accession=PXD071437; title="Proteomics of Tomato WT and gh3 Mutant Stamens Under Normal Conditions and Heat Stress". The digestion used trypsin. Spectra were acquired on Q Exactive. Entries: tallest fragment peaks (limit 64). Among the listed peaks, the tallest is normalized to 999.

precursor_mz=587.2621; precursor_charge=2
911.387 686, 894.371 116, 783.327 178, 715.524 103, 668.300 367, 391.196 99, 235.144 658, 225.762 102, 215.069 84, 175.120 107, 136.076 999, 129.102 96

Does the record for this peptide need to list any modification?
No modifications to list.

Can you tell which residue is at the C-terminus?
R = arginine.

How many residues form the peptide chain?
Peptide length = 9 residues.

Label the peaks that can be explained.
175.120,y1 +R
668.300,y5
911.387,y7 +QD
391.196,b3 +YVQ
783.327,b6 +DYN
894.371,y7-NH3
235.144,a2
136.076,immonium Y

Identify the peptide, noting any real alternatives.
1) YVQDYNSER	very high, 99%

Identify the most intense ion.
m/z 136.076 is assigned as immonium Y, that is, the immonium ion of tyrosine.

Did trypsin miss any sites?
There are none.